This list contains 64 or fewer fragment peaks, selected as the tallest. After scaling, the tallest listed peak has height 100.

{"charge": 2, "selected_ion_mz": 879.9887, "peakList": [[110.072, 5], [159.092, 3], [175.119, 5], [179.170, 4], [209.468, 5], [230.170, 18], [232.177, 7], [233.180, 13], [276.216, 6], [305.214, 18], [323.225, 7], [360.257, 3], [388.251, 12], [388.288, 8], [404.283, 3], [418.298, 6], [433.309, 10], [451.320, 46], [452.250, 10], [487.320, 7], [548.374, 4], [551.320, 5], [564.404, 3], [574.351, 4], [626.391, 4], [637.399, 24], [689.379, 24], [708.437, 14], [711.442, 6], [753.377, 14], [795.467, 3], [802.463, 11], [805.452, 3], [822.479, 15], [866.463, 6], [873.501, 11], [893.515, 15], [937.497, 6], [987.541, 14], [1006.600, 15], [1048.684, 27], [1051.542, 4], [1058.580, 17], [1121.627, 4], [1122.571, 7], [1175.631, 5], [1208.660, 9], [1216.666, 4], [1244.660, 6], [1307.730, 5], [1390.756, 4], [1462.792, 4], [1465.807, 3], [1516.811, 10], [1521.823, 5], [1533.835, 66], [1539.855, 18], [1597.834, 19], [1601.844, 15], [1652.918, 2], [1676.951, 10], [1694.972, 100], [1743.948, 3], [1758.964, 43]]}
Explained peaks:
* 451.320 = y_1+
* 637.399 = y_2+
* 708.437 = y_3+
* 822.479 = y_4+
* 893.515 = y_5+
* 1006.600 = y_6+
* 1121.627 = y_7+
* 1208.660 = y_8+
* 1307.730 = y_9+
* 452.250 = b_1+
* 551.320 = b_2+
* 753.377 = b_4+
* 866.463 = b_5+
* 937.497 = b_6+
* 1051.542 = b_7+
* 1122.571 = b_8+
* 433.309 = y_1-H2O+
* 805.452 = y_4-NH3+
* 487.320 = b_2-CH4SO+
* 574.351 = b_3-CH4SO+
* 689.379 = b_4-CH4SO+
* 802.463 = b_5-CH4SO+
* 873.501 = b_6-CH4SO+
* 987.541 = b_7-CH4SO+
* 1058.580 = b_8-CH4SO+
* 1244.660 = b_9-CH4SO+
* 1758.964 = parent+
* 159.092 = immonium W
* 305.214 = whole tag
Potential peptides: {"(+304.21)-M(+15.99)VSDIANAWK(+304.21)": "very strong"}
Mods: a TMTpro tag on the N-terminus, oxidation on M1 and a TMTpro tag on K10
Precursor mass error: -0.2 ppm
Intensity explained: 47%
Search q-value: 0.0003
Measured neutral mass: 1757.963 Da

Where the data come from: Species sampled: Python bivittatus. Experimental condition: material: heart ventricle tissue; mixed: pooled feeding timepoints (TMT multiplex). Proteins were subjected to digestion with trypsin. Acquisition was done on Q Exactive HF-X. Where isotope peaks gave a fragment's charge, it was converted to its singly charged m/z.